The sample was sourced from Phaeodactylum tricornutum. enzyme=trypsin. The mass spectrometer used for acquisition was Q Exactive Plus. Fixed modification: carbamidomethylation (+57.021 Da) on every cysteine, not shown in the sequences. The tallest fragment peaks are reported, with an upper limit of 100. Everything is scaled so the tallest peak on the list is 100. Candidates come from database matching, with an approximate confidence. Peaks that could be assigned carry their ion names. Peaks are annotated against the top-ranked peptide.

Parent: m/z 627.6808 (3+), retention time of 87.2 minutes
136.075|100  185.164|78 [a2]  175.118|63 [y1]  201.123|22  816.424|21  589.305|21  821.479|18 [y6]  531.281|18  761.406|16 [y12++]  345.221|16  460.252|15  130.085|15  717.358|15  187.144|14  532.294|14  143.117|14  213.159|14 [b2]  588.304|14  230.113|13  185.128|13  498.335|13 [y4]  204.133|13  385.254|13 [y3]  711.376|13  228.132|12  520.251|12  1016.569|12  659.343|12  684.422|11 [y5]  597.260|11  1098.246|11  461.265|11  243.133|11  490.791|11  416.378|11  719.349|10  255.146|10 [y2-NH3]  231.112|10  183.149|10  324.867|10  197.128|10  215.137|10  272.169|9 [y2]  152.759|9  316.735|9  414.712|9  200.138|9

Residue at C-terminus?
Arginine (R)

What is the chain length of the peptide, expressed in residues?
15 residues.

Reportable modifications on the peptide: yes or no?
Nope.

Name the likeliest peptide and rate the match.
VLFTLEEVEHWLLPR
Match probability: 0.99

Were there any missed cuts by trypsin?
No.

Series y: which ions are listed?
y1, y2, y3, y4, y5, y6 and y12.

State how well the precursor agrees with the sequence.
theoretical_mz=627.6805; error=+0.5 ppm.

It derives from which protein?
Glycylpeptide N-tetradecanoyltransferase (PTTT1_LOCUS19578, A0A8J9S5Q2), residues 213 to 227.